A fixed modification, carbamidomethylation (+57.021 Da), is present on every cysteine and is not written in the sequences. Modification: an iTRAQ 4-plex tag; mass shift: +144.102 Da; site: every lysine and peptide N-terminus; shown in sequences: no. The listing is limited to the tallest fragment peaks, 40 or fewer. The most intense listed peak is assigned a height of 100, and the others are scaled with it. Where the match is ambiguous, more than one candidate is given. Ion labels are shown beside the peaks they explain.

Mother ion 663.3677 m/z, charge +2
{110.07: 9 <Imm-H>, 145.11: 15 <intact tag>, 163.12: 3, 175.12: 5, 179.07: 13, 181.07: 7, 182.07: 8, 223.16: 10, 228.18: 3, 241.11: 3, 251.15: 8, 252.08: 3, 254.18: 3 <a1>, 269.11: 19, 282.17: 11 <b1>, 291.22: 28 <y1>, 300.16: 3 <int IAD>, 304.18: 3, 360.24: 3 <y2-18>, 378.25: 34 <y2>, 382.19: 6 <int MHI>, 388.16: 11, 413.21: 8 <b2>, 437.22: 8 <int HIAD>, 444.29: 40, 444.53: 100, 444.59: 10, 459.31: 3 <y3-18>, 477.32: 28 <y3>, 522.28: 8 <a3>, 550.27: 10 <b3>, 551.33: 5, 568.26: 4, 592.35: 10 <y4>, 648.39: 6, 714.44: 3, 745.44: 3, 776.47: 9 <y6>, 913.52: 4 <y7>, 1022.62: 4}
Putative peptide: HMHIADVSK (99%)
Precursor mass error: +3.3 ppm
Matched intensity: 43%
From protein: Syntaxin-binding protein 2 (STXBP2, Q15833)
Residues: 293-301
Organism: Homo sapiens
Neutral mass: 1324.721 Da
Order not shown by the fragments: I4-A5

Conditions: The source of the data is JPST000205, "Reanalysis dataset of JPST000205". The biological material was derived from Homo sapiens. iTRAQ 4-plex labelled peptides from HCT116 clones, SCX fractionation, reversed-phase LC-MS/MS on LTQ Orbitrap Velos with HCD (and CID) fragmentation. Recorded for this sample: strain: HCT116; material: cells; health: colorectal cancer; itraq mix: metastatic clone (116, 117) vs non-metastatic parent clone (114, 115). Peptides were generated by digestion with trypsin. The peptides were measured on LTQ Orbitrap Velos.